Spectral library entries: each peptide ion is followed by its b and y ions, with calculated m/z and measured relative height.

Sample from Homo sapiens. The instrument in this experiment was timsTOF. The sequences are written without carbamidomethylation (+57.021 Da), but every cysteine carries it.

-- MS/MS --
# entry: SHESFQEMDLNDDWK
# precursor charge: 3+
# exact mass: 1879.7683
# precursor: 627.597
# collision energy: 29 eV
#peak_mz | RA | annotation
225.098 | 40 | b2
333.192 | 48 | y2
354.141 | 66 | b3
358.654 | 58 | b6++
423.175 | 100 | b7++
441.173 | 99 | b4
448.219 | 60 | y3
546.209 | 95 | b9++
563.246 | 64 | y4
588.241 | 58 | b5
677.289 | 55 | y5
716.300 | 58 | b6
717.286 | 80 | b12++
790.373 | 52 | y6
845.342 | 63 | b7
905.400 | 83 | y7
976.383 | 11 | b8
1036.440 | 40 | y8
1091.410 | 47 | b9
1165.483 | 12 | y9

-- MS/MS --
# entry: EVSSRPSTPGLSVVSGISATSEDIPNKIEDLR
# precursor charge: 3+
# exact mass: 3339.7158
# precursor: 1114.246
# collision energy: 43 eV
#peak_mz | RA | annotation
403.230 | 24 | y3
559.283 | 20 | b5
645.357 | 32 | y5
714.870 | 44 | y12++
844.416 | 18 | b8
887.495 | 15 | y7
984.547 | 31 | y8
1115.582 | 100 | y21++
1122.553 | 10 | b23++
1428.733 | 9 | y12

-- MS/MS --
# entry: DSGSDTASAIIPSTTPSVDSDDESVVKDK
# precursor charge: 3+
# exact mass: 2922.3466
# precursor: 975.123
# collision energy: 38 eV
#peak_mz | RA | annotation
462.147 | 40 | b5
563.194 | 61 | b6
634.231 | 100 | b7
711.833 | 83 | y13++
721.263 | 55 | b8
792.301 | 29 | b9
810.884 | 71 | y15++
905.385 | 51 | b10
953.450 | 66 | y18++
1009.992 | 67 | y19++
1018.469 | 19 | b11
1066.534 | 51 | y20++
1102.052 | 18 | y21++
1145.568 | 72 | y22++
1181.087 | 43 | y23++
1335.627 | 33 | y12

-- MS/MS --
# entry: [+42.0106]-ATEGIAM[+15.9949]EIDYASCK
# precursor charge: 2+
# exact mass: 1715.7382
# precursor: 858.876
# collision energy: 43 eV
#peak_mz | RA | annotation
307.143 | 100 | y2
394.175 | 84 | y3
465.213 | 88 | y4
628.276 | 25 | y5
743.303 | 67 | y6
856.387 | 16 | y7
985.430 | 66 | y8

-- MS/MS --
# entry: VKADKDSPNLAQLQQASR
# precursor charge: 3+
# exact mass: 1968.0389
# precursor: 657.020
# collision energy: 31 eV
#peak_mz | RA | annotation
299.208 | 67 | b3
333.188 | 44 | y3
351.698 | 27 | y6++
372.698 | 100 | b7++
415.728 | 73 | y7++
461.247 | 47 | y4
478.246 | 39 | b9++
570.306 | 58 | b11++
589.305 | 41 | y5
613.336 | 67 | y11++
634.336 | 67 | b12++
656.852 | 65 | y12++
657.357 | 24 | b6
702.389 | 17 | y6
830.448 | 88 | y7
835.926 | 49 | y15++
871.445 | 38 | y16++
901.485 | 58 | y8
955.484 | 38 | b9

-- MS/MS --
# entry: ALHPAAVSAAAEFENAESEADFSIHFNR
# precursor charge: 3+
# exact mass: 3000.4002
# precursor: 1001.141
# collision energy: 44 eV
#peak_mz | RA | annotation
322.187 | 27 | b3
490.277 | 100 | b5
518.254 | 40 | y8++
545.288 | 60 | b12++
573.289 | 18 | y4
660.383 | 29 | b7
740.365 | 74 | b15++
773.405 | 26 | y6
775.884 | 44 | b16++
889.489 | 50 | b10
920.474 | 29 | y7
948.442 | 43 | b19++
960.526 | 45 | b11
1035.501 | 44 | y8
1089.569 | 55 | b12
1171.520 | 64 | y21++
1322.612 | 40 | y11
1340.617 | 42 | y25++

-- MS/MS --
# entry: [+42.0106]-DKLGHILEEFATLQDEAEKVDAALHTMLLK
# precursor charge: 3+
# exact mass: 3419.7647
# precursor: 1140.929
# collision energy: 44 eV
#peak_mz | RA | annotation
260.197 | 63 | y2
373.281 | 100 | y3
834.953 | 60 | y15++
941.465 | 98 | b16++
976.984 | 66 | b17++
1105.552 | 36 | b19++
1155.087 | 36 | b20++
1224.626 | 49 | b10

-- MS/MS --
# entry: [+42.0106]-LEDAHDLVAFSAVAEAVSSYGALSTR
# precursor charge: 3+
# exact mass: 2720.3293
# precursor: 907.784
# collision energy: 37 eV
#peak_mz | RA | annotation
656.331 | 100 | y13++
705.849 | 75 | b13++
705.865 | 76 | y14++
741.383 | 69 | y15++
854.437 | 55 | y8
858.434 | 49 | y17++
943.486 | 49 | y19++
1223.592 | 17 | b24++

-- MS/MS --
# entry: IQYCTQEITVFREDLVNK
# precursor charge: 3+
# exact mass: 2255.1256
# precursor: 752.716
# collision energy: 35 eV
#peak_mz | RA | annotation
261.156 | 49 | y2
360.224 | 76 | y3
405.213 | 67 | b3
437.243 | 54 | y7++
473.308 | 45 | y4
510.777 | 28 | y8++
667.377 | 100 | y11++
731.899 | 39 | y12++
795.928 | 89 | y13++
846.452 | 57 | y14++
926.467 | 39 | y15++
1007.999 | 56 | y16++
1020.547 | 8 | y8
1333.747 | 33 | y11

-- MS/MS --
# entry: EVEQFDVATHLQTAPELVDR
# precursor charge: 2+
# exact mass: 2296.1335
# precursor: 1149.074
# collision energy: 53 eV
#peak_mz | RA | annotation
389.214 | 53 | y3
486.219 | 90 | b4
502.298 | 37 | y4
633.288 | 100 | b5
728.394 | 34 | y6
748.315 | 59 | b6
799.431 | 46 | y7
847.383 | 34 | b7
900.479 | 29 | y8
1019.468 | 54 | b9
1141.621 | 49 | y10
1156.527 | 70 | b10
1278.680 | 28 | y11